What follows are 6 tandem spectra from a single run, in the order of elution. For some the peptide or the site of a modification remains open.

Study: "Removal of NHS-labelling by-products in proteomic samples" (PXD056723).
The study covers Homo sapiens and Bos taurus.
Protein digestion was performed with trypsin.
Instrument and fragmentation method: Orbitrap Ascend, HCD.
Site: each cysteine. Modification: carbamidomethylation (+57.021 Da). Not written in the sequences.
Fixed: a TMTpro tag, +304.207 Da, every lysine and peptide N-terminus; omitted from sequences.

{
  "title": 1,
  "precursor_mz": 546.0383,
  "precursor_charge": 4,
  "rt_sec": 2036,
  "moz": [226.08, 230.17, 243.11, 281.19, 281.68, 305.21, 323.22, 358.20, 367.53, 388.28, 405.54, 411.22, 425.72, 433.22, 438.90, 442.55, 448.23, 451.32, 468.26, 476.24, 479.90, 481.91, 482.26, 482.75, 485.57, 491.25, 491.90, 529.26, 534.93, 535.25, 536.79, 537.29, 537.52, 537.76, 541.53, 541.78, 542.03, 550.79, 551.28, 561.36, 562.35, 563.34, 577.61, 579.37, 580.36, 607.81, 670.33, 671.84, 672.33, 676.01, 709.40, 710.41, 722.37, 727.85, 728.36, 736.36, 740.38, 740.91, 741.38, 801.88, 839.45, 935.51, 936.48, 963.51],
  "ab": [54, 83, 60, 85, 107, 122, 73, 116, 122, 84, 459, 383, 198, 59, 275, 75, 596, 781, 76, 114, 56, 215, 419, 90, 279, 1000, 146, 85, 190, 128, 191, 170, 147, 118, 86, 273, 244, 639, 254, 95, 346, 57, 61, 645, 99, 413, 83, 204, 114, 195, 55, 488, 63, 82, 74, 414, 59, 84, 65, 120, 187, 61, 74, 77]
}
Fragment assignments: b9^3 (491.25), y1 (451.32), y2 (579.37), b6^2 (550.79), b8^3 (448.23), y3 (710.41), b7^3 (405.54), b5^2 (482.26), b9^2 (736.36), b7^2 (607.81), y4-18^2 (411.22), y2-17 (562.35), parent-17^4 (541.78), parent-17^4+i (542.03), b8^2 (671.84), b4^2 (425.72), b10^3 (534.93), y4 (839.45), tag ion (305.21), b6^3 (367.53), b10^2 (801.88), y2-17^2 (281.68), y2-18 (561.36), parent-18^4 (541.53), b9-17^2 (727.85), b5 (963.51), y9-17^2 (722.37), b11^3 (577.61), NQ internal (243.11)
Likeliest peptide: RMEELHNQEMQK - confident
PTMs: only the fixed ones | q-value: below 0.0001 | Residues whose order the peaks leave open: R1-E4

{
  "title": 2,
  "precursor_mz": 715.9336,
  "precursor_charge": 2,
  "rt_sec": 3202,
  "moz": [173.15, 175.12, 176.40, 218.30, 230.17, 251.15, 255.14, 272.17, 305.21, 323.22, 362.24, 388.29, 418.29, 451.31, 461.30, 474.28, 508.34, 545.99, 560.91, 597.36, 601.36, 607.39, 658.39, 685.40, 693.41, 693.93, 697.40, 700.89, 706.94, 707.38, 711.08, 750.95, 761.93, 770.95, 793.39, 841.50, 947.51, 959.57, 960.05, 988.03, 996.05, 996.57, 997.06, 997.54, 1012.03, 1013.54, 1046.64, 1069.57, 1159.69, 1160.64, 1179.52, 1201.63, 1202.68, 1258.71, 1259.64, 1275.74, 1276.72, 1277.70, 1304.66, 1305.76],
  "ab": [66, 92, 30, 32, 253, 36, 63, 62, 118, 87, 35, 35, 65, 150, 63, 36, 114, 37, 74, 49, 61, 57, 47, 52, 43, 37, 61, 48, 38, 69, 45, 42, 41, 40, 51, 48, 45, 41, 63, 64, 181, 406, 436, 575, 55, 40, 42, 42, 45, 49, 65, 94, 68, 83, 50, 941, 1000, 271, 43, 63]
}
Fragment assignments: tag ion (305.21), y1 (175.12), y2-17 (255.14), b2 (461.30), y2 (272.17), y7 (685.40), b10 (1159.69), parent-18^2 (706.94), b1 (362.24)
Likeliest peptide: GVTIASGGVLPR - doubtful

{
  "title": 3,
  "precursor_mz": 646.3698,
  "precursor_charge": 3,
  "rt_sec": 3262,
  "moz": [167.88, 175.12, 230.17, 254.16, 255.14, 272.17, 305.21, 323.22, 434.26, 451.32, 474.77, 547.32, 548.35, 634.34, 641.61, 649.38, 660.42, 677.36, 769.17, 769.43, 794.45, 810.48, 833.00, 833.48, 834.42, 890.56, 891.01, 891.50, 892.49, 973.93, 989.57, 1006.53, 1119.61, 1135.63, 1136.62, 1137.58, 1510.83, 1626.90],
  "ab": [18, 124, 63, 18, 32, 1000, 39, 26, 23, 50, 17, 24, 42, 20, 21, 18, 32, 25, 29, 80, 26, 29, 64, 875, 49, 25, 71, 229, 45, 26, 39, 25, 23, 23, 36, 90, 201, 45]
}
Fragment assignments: y2 (272.17), b9^2 (833.48), y1 (175.12), tag ion (305.21), b6 (989.57), b3 (660.42), y2-17 (255.14), b1 (434.26), y2-18 (254.16), y5^2 (474.77)
Likeliest peptide: ELLTLDEKDPR - tentative

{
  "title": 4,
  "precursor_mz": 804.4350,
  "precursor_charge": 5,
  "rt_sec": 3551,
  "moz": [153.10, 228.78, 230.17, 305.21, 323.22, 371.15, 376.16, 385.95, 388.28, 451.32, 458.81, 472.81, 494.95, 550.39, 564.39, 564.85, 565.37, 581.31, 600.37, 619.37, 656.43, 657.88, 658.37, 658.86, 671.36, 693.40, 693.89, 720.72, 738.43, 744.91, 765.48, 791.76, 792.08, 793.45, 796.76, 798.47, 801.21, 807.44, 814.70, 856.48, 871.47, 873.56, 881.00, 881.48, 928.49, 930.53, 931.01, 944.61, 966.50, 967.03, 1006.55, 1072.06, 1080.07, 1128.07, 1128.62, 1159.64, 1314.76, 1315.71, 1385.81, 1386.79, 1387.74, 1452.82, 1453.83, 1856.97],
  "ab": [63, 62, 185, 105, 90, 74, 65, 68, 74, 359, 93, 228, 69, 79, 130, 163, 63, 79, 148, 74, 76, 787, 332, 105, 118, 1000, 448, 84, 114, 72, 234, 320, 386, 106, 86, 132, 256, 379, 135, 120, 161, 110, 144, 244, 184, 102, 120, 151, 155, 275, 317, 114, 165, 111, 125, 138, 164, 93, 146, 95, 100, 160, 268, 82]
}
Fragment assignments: b11^2 (693.40), b10^2 (657.88), b13^2 (807.44), y1 (451.32), y12^2 (1006.55), y4 (765.48), b6^2 (472.81), y10^2 (928.49), y13^2 (1080.07), b10 (1314.76), b8^2 (564.85), y9^2 (871.47), b6 (944.61), b9^2 (600.37), b11 (1385.81), b14^2 (881.00), y2 (564.39), y7^2 (738.43), b5 (873.56), tag ion (305.21), b15^2 (930.53), b3-17 (656.43), PMF internal (376.16)
Likeliest peptide: RVIISAPSADAPMFVM[Oxidation]GVNHEKYDNSLK - fairly confident
PTMs: oxidation on M16 | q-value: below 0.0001 | Protein: Glyceraldehyde-3-phosphate dehydrogenase (GAPDH, P04406) | Species: Homo sapiens | Residues whose order the peaks leave open: R1-S5, P7-S8, P12-M13, G17-V18, H20-E21, K22-D24, N25-S26

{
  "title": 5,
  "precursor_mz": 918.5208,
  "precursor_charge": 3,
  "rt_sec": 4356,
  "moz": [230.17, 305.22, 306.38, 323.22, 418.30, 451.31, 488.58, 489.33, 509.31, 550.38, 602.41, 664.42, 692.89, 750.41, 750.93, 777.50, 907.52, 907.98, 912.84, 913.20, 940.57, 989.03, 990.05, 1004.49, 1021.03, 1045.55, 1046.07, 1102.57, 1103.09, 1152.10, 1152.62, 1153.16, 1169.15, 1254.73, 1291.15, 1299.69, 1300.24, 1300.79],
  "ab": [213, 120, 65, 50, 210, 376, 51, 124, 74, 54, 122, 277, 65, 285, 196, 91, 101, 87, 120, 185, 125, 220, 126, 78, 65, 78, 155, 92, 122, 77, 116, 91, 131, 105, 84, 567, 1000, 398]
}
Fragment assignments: y1 (451.31), b11^2 (750.41), y3 (664.42), b15^2 (989.03), b1 (418.30), y5 (940.57), b2 (489.33), b3 (602.41), parent-17^3 (912.84), y8 (1254.73), y4 (777.50), y2 (550.38)
Likeliest peptide: LAILQVGNRDDSNLYINVK - fairly confident
PTMs: only the fixed ones | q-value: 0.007 | Protein: C-1-tetrahydrofolate synthase, cytoplasmic (MTHFD1, P11586) | Species: Homo sapiens | Residues whose order the peaks leave open: L4-D11, S12-L14

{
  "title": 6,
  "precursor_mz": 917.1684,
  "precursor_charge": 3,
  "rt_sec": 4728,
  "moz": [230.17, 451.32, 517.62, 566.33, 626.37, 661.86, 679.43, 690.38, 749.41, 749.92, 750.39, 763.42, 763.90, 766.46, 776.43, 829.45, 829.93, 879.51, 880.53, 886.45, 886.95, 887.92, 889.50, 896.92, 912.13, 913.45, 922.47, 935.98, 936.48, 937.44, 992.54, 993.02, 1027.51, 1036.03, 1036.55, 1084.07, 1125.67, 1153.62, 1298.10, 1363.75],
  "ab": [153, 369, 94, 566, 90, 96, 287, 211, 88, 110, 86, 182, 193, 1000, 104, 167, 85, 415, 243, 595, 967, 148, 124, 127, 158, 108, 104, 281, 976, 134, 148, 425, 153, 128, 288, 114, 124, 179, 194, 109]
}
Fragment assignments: y4 (766.46), b13^2+i (886.95), b13^2 (886.45), y1 (451.32), y16-17^2 (1036.55), y3 (679.43), b14^2 (935.98), b11^2 (763.42), b15^2 (992.54), b16^2 (1036.03), b17-17^2 (1084.07), y14-17^2 (922.47)
Likeliest peptide: VRTDITYPAGFMDVISIDK - fairly confident
PTMs: only the fixed ones | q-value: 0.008 | Residues whose order the peaks leave open: V1-F11, M12-D13, I17-D18